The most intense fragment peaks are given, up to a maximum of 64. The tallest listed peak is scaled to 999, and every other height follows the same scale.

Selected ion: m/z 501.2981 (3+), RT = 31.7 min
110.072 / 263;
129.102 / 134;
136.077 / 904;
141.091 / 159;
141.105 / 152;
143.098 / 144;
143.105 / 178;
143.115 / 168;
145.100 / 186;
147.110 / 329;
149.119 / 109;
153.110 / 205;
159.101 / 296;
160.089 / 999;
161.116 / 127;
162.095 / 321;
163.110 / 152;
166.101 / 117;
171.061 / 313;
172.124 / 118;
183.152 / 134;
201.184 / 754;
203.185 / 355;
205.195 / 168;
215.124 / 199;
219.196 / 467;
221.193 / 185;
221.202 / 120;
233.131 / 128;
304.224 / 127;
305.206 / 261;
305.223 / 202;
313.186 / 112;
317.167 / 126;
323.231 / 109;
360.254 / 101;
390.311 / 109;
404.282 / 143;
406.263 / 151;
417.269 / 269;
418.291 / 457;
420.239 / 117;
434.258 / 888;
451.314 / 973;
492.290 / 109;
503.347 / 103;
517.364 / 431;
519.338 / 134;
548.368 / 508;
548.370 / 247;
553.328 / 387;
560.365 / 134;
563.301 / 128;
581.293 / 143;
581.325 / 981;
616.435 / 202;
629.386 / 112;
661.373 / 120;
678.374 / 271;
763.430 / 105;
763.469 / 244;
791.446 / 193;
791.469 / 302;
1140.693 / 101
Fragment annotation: 451.31 [y1], 548.37 [y2], 434.26 [b1], 581.33 [b2], 678.37 [b3], 791.47 [b4], 406.26 [a1], 553.33 [a2], 763.47 [a4], 136.08 [imm Y]
Assignment: [iTRAQ8plex]-EFPLYPK[iTRAQ8plex]
Conf.: very high
Mods: an iTRAQ 8-plex tag on the N-terminus and an iTRAQ 8-plex tag on K7; Error: -5.1 ppm; Intensity explained: 31%; Backbone bonds with an ion: 6 of 6; Observed mass: 1500.872 Da; Order taken from the database: none

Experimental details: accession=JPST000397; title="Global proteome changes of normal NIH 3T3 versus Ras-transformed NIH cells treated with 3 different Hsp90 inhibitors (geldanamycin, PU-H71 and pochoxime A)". Sample: Mus musculus. The sample: material: cultured fibroblast cells; time: 24 h treatment; medium: DMEM with 10% fetal bovine serum; mixed in run: normal NIH-3T3 and Ras-transformed NIH-3T3 cells treated with vehicle (DMSO), geldanamycin, PU-H71 or pochoxime A. Proteolytic enzyme: trypsin. Instrument: TripleTOF 5600.